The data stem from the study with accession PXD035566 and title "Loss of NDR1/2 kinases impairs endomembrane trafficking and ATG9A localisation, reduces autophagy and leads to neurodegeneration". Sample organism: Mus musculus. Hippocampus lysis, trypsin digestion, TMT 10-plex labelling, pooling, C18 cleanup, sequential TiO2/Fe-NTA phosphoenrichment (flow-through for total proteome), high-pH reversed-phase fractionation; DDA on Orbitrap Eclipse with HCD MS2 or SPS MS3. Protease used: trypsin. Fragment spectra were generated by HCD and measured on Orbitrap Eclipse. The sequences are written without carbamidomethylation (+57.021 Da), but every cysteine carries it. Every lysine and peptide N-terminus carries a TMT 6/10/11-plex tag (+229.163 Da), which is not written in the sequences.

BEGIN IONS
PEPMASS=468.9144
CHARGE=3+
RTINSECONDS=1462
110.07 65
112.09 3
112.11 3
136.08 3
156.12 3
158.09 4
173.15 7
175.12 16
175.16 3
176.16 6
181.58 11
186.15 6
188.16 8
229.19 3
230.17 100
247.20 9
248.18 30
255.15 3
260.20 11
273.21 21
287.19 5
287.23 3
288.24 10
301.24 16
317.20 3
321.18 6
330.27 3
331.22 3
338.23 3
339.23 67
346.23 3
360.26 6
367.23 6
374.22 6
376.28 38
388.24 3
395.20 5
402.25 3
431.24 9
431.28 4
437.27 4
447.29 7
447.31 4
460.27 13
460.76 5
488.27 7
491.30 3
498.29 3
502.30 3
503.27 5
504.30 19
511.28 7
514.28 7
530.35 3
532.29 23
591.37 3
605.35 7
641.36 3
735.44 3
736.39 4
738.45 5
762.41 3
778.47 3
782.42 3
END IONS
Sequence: GSGTHMNDK
ID confidence: secure, 99%
Molecular formula: C52[13C]8H99N15[15N]2O19S; Mass error: -1.4 ppm; Backbone bonds with an ion: 8 of 8; Taxon: Mus musculus; Precursor neutral mass: 1403.721 Da; Stretches of unproven order: none
Assigned peaks: 230.17 intact tag | 110.07 imm. H | 376.28 y1 | 532.29 b4 | 504.30 a4 | 431.24 b3 | 605.35 y3 | 514.28 b4-H2O | 374.22 b2 | 287.19 b1 | 736.39 y4 | 346.23 a2 | 491.30 y2